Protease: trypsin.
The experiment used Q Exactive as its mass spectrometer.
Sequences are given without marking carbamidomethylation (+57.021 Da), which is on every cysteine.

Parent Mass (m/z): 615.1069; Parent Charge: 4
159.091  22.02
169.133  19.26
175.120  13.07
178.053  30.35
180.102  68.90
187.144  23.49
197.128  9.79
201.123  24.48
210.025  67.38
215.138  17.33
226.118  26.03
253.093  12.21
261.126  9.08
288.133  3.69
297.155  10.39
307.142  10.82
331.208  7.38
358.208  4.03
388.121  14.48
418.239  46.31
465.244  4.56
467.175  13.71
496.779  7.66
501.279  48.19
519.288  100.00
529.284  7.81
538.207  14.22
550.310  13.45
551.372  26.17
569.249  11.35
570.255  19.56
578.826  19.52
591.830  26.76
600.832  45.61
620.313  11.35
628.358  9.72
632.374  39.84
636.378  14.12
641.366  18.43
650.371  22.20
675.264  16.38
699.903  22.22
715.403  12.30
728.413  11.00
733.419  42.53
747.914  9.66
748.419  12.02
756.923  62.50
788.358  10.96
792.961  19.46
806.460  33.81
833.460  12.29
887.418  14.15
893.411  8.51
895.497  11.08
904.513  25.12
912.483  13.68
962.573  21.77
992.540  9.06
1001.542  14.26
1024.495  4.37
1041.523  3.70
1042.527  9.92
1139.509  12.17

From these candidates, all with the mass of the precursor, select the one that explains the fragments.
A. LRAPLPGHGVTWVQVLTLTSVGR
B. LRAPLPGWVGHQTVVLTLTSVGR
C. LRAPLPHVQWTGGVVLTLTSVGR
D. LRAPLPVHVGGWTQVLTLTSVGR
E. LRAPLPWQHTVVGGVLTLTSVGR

Answer: E

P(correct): 99%
Labelled peaks:
mz,ion
175.120,y1 +R
331.208,y3 +VG
418.239,y4 +S
519.288,y5 +T
632.374,y6 +L
733.419,y7 +T
551.372,b5
550.310,b9²⁺
600.832,b10²⁺ +T
650.371,b11²⁺ +V
699.903,b12²⁺ +V
728.413,b13²⁺ +G
756.923,b14²⁺ +G
806.460,b15²⁺ +V
501.279,y5-H2O
715.403,y7-H2O
358.208,y7-H2O²⁺
591.830,b10-H2O²⁺
641.366,b11-H2O²⁺
747.914,b14-H2O²⁺
904.513,b17-H2O²⁺
187.144,internal LT-CO
197.128,internal LT-H2O
201.123,internal TV
215.138,internal LT
159.091,imm W
748.419,b14-H2O²⁺ iso1